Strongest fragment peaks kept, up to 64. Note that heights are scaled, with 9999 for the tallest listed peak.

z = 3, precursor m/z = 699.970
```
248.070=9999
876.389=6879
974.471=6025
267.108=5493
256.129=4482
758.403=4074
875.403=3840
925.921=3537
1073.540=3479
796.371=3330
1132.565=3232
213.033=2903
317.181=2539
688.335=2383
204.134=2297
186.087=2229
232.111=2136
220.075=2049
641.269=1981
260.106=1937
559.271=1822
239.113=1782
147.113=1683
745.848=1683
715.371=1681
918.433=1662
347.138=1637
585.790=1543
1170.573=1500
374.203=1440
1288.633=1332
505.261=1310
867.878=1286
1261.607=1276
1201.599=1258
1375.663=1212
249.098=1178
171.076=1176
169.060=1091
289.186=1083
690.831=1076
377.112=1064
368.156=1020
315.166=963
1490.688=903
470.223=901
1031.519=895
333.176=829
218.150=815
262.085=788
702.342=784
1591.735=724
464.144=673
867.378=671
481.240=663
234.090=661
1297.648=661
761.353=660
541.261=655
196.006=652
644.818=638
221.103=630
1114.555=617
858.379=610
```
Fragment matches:
- y1, 147.113
- y2, 204.134
- a2, 220.075
- int C[Carbamidomethyl]V-CO, 232.111
- int C[Carbamidomethyl]T-CO, 234.090
- b2, 248.070
- int C[Carbamidomethyl]V, 260.106
- int C[Carbamidomethyl]T, 262.085
- y3-H2O, 315.166
- y3, 333.176
- b3, 347.138
- int C[Carbamidomethyl]TN[Deamidated], 377.112
- int C[Carbamidomethyl]TN[Deamidated]S, 464.144
- y5-H2O, 541.261
- y5, 559.271
- y11^2+, 644.818
- y12^2+, 688.335
- y6, 715.371
- y13^2+, 745.848
- y14^2+, 796.371
- y7-NH3, 858.379
- y15-H2O^2+, 867.378
- y15-NH3^2+, 867.878
- y7, 875.403
- y15^2+, 876.389
- y16^2+, 925.921
- y8, 974.471
- y9, 1073.540
- y10, 1201.599
- y11, 1288.633
- y12, 1375.663
- y13, 1490.688
- y14, 1591.735
Peptide: SC[Carbamidomethyl]VC[Carbamidomethyl]TN[Deamidated]SSQVVC[Carbamidomethyl]RPEEGK, probability 99%
Calculated mass: 2096.8925 Da; Bonds covered: 15 of 17; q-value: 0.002; Protein match: Mucin-2 (MUC2, Q02817); Protein positions: 1210-1227; Organism: Homo sapiens; Neutral mass: 2096.888 Da; Stretches of unproven order: S1-C2, P14-E15

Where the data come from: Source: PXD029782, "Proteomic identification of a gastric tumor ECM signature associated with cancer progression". Sample source (organism): Homo sapiens. The peptides result from digestion with trypsin. Mass spectrometer: Q Exactive. Fragmentation method: HCD.